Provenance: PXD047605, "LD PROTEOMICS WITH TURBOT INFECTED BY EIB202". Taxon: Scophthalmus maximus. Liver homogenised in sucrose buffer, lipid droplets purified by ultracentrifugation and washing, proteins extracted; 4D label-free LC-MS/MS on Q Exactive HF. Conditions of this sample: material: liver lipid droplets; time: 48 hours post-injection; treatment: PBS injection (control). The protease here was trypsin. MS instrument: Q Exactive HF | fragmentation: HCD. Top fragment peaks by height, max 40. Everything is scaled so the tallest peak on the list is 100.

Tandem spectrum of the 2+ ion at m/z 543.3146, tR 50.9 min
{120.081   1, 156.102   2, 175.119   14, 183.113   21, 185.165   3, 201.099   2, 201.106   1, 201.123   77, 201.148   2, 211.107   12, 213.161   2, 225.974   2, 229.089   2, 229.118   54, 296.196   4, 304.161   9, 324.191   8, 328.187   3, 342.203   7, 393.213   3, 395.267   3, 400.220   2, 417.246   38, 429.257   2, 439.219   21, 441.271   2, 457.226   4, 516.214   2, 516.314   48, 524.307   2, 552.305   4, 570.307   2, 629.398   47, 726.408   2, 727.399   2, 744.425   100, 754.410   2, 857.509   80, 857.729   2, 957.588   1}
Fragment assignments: 175.119 [y1], 304.161 [y2], 417.246 [y3], 516.314 [y4], 629.398 [y5], 744.425 [y6], 857.509 [y7], 429.257 [y7++], 229.118 [b2], 342.203 [b3], 457.226 [b4], 400.220 [y3-NH3], 726.408 [y6-H2O], 727.399 [y6-NH3], 211.107 [b2-H2O], 324.191 [b3-H2O], 439.219 [b4-H2O], 552.305 [b5-H2O], 201.123 [a2], 185.165 [internal-VI-CO], 213.161 [internal-VI], 328.187 [internal-VID], 441.271 [internal-VIDL]
Interpretation: EVIDLVLER (0.99)
Modified residues: none
Molecular formula: C48H84N12O16
Calculated mass: 1084.6128 Da
Error: +1.7 ppm
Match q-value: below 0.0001